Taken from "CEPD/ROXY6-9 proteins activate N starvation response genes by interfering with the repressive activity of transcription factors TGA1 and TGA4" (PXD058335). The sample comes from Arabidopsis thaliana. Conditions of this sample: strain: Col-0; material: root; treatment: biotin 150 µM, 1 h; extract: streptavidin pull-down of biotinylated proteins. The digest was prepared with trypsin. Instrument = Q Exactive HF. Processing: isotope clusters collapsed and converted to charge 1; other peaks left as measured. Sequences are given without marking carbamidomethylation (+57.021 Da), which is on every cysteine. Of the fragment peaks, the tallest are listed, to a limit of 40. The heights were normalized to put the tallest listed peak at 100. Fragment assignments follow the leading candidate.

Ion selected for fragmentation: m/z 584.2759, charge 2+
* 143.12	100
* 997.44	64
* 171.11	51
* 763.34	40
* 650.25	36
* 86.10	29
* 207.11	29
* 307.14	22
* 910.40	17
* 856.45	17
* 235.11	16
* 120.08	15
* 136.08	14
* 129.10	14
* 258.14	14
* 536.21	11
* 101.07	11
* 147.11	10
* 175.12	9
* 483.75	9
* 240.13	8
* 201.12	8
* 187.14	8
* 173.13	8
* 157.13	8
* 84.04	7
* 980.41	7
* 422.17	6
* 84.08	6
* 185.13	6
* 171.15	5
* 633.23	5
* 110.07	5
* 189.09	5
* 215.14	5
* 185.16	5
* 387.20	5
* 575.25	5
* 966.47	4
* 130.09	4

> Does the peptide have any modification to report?
No modification to report.

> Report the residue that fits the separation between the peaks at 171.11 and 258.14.
Taking the difference yields 87.03, in agreement with serine (S), residue mass 87.03.

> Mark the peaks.
- 147.11: y1
- 307.14: y2
- 422.17: y3
- 536.21: y4
- 650.25: y5
- 763.34: y6
- 910.40: y7
- 997.44: y8
- 171.11: b2
- 258.14: b3
- 129.10: y1-H2O
- 130.09: y1-NH3
- 633.23: y5-NH3
- 980.41: y8-NH3
- 240.13: b3-H2O
- 387.20: b4-H2O
- 143.12: a2
- 207.11: internal SF-CO
- 235.11: internal SF
- 84.08: imm(K-NH3)
- 86.10: imm(L/I)
- 120.08: imm(F)

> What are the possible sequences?
AVSFLNNDCK (99%)

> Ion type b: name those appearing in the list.
b2 and b3.

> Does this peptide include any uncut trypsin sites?
Missed sites: 0.

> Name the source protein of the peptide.
Kinase family with ARM repeat domain-containing protein (CTEXP, F4II29), residues 140 to 149 (not unique: other genes encoding it, 2).

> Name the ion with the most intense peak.
The identity of the m/z 143.12 peak is a2: the first 2 residues (AV), charge 1+, minus CO.